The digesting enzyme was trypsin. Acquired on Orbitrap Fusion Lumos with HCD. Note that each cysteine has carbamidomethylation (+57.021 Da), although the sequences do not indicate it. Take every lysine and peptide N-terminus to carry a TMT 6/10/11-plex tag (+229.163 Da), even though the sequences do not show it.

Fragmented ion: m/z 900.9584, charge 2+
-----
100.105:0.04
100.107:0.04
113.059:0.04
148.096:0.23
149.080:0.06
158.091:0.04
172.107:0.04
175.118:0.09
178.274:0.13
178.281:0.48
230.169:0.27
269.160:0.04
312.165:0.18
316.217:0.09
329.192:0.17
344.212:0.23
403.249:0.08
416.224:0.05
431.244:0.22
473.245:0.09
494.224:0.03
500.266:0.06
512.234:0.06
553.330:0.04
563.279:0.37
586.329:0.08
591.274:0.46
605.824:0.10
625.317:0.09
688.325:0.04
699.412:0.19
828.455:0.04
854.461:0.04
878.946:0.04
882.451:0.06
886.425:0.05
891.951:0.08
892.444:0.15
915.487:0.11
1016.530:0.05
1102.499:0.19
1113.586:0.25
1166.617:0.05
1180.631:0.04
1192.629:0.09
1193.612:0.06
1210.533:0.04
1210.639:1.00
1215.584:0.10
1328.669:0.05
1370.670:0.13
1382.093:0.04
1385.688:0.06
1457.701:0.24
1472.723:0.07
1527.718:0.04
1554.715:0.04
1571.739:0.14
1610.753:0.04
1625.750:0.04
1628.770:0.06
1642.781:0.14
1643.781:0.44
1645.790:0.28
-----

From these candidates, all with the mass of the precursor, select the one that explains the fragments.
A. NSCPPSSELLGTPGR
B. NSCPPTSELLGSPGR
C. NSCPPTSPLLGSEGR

B (NSCPPTSELLGSPGR). Counting the matched b and y ions gives 13 for A, 24 for B and 14 for C.

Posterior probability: 0.99
Ions assigned: 158.091 (y1-NH3) | 175.118 (y1) | 230.169 (cleaved tag) | 312.165 (y3-NH3) | 316.217 (a1) | 329.192 (y3) | 344.212 (b1) | 403.249 (a2) | 416.224 (y4) | 431.244 (b2) | 473.245 (y5) | 512.234 (int(PPTSE)) | 563.279 (a3) | 586.329 (y6) | 591.274 (b3) | 605.824 (y12++) | 625.317 (int(PPTSEL)) | 688.325 (b4) | 699.412 (y7) | 828.455 (y8) | 886.425 (b6) | 891.951 (p-H2O++) | 892.444 (p-NH3++) | 915.487 (y9) | 1016.530 (y10) | 1102.499 (b8) | 1113.586 (y11) | 1192.629 (y12-H2O) | 1193.612 (y12-NH3) | 1210.639 (y12) | 1215.584 (b9) | 1328.669 (b10) | 1370.670 (y13) | 1385.688 (b11) | 1457.701 (y14) | 1472.723 (b12)